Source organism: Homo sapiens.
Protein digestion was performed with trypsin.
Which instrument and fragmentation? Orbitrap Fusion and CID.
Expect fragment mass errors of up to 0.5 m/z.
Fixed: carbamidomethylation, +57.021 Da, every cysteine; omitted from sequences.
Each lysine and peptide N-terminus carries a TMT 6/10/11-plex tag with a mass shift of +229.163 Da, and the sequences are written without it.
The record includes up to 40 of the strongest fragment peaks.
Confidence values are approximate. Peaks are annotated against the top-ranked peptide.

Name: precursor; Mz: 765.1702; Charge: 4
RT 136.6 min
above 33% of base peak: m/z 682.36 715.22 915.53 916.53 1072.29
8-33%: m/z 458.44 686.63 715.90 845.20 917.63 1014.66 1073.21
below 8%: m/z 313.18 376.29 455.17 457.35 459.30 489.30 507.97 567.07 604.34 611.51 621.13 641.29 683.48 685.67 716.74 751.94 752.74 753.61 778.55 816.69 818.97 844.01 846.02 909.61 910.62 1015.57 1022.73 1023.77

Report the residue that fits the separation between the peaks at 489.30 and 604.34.
Gap 115.04: aspartate (D), residue mass 115.03.

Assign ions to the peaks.
376.29  y1 +K
489.30  y2 +I
604.34  y3 +D
1014.66  y7
507.97  y7(2+)
686.63  y8(2+) +K
751.94  y9(2+) +M
845.20  y11(2+) +GE
909.61  y12(2+) +E
1023.77  y14(2+) +EV
778.55  b13(2+)
844.01  b14(2+) +M
1022.73  b15(2+) +K
458.44  y6(2+) or b7(2+)
915.53  y6 or b7
1072.29  y15(2+) or b16(2+)
1015.57  y7 M+1

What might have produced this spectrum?
GDVDVSLPEVEGEMKVPDVDIK 0.99

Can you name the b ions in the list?
b13, b14 and b15.

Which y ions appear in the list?
y1, y2, y3, y7, y8, y9, y11, y12 and y14.